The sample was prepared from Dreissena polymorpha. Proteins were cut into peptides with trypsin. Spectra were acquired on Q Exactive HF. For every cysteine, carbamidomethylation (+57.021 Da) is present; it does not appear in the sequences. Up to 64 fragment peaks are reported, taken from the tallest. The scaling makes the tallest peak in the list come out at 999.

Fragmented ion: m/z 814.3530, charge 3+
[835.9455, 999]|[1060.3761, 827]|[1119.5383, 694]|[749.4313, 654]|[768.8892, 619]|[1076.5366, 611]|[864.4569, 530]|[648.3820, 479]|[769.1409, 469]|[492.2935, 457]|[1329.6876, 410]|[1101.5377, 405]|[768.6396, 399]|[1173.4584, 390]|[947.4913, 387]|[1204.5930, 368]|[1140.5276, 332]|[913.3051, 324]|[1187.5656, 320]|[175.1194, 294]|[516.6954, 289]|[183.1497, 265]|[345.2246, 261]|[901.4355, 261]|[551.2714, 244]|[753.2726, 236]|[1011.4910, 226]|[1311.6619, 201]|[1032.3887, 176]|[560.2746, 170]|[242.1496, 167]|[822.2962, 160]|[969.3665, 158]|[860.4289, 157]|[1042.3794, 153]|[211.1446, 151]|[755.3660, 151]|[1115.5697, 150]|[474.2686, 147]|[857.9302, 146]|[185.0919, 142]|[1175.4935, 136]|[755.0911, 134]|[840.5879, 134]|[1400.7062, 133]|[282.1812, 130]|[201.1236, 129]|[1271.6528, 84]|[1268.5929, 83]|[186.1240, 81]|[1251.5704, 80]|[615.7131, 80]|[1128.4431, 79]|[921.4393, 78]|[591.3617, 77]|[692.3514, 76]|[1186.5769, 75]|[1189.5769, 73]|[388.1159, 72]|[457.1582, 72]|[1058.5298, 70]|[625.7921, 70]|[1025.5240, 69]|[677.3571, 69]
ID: SPSGGHDDCFIQEM(+15.99)DTGVFGIR
Confidence in the match: 0.99
Modifications: oxidation on M14
Chemical formula: C102H153N29O37S2
Error: -2.1 ppm
Matched intensity: 44%
Protein: Filamin-A (DPMN_032751, A0A9D4RKE0)
Taxon: Dreissena polymorpha
Neutral mass: 2440.037 Da
Stretches of unproven order: S1-P2, S3-D8, G20-I21
Labelled peaks:
175.1194 y1
185.0919 b2
345.2246 y3
457.1582 b9^2+
492.2935 y4
591.3617 y5
625.7921 y11-H2O^2+
648.3820 y6
749.4313 y7
753.2726 b8
864.4569 y8
913.3051 b9
947.4913 y9-CH4SO
1011.4910 y9
1032.3887 a10
1060.3761 b10
1076.5366 y10-CH4SO
1140.5276 y10
1173.4584 b11
1204.5930 y11-CH4SO
1251.5704 y11-NH3
1268.5929 y11